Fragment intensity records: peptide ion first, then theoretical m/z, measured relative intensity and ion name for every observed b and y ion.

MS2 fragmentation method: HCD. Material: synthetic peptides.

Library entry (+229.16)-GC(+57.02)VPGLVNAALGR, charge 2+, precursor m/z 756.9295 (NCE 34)
	m/z=175.119 int=0.167 id=y1
	m/z=287.192 int=0.167 id=b1
	m/z=447.222 int=0.667 id=b2
	m/z=546.291 int=0.833 id=b3
	m/z=813.449 int=0.333 id=b6
	m/z=967.568 int=1.000 id=y10

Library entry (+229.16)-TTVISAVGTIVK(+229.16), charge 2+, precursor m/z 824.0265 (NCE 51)
	m/z=331.218 int=0.650 id=b1
	m/z=376.276 int=0.350 id=y1
	m/z=432.266 int=1.000 id=b2
	m/z=475.344 int=0.170 id=y2
	m/z=531.334 int=0.650 id=b3
	m/z=588.428 int=0.040 id=y3
	m/z=644.418 int=0.290 id=b4
	m/z=689.476 int=0.010 id=y4
	m/z=731.450 int=0.270 id=b5
	m/z=746.497 int=0.030 id=y5
	m/z=802.487 int=0.090 id=b6
	m/z=901.556 int=0.030 id=b7
	m/z=958.577 int=0.020 id=b8

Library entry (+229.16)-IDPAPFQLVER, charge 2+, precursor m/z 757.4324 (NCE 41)
	m/z=175.119 int=0.450 id=y1
	m/z=304.162 int=0.060 id=y2
	m/z=343.254 int=0.270 id=b1
	m/z=403.230 int=0.050 id=y3
	m/z=458.281 int=1.000 id=b2
	m/z=516.314 int=0.060 id=y4
	m/z=555.334 int=0.080 id=b3
	m/z=626.371 int=0.490 id=b4
	m/z=644.373 int=0.030 id=y5
	m/z=791.441 int=0.020 id=y6
	m/z=870.492 int=0.080 id=b6
	m/z=888.494 int=0.100 id=y7
	m/z=959.531 int=0.030 id=y8
	m/z=998.551 int=0.070 id=b7
	m/z=1056.584 int=0.860 id=y9
	m/z=1111.635 int=0.020 id=b8
	m/z=1171.611 int=0.030 id=y10
	m/z=1339.746 int=0.010 id=b10